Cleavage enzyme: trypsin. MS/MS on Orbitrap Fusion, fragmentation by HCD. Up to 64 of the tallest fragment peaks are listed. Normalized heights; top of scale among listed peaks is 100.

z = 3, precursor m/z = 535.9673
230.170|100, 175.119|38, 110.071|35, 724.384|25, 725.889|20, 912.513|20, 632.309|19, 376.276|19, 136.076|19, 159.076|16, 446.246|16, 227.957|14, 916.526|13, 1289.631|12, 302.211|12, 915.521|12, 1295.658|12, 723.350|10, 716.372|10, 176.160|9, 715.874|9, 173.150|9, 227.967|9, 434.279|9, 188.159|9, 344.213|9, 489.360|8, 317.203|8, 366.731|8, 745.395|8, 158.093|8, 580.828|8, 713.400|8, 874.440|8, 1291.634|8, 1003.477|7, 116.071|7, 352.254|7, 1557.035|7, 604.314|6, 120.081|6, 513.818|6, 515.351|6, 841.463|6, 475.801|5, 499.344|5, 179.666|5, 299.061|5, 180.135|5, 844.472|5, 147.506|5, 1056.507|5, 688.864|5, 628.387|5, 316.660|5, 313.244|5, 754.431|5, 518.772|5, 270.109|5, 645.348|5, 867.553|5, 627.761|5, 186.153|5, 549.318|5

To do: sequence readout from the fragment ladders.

Taking the precursor at m/z 535.9673 with its charge of 3+, we get a neutral mass of 1604.880 Da.

b series, read from the N-terminus, beginning at a proton (1.007):
b1 317.203: +316.196 = S with the terminal +229.16
b2 446.246: +129.043 = E
b3 632.309: +186.063 = E(+57.02)
b4 745.395: +113.086 = L/I
b5 874.440: +129.045 = E
b6 1003.477: +129.037 = E
Whole peptide (MH+, less water) minus the last b ion: 584.40 = an open gap

Together the steps give [+229.1629]-SEE[+57.0215]LEE{584.40}, with each open stretch written as its mass. Any L could be I.

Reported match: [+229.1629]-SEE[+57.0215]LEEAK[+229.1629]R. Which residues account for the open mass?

584.40 Da is AK[+229.1629]R, whose residues add up to 584.396.
Whole peptide: calculated 1604.878 Da, measured 1604.880.

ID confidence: 0.90
Fragment ions: tag ion at 230.170; y1 at 175.119; b3 at 632.309; b2 at 446.246; y3^2+ at 302.211; b1 at 317.203; y4^2+ at 366.731; b4 at 745.395; y1-NH3 at 158.093; y7^2+ at 580.828; b5 at 874.440; b6 at 1003.477; a3 at 604.314; y2-NH3 at 515.351; y5-NH3 at 844.472; b7-H2O at 1056.507; y8^2+ at 645.348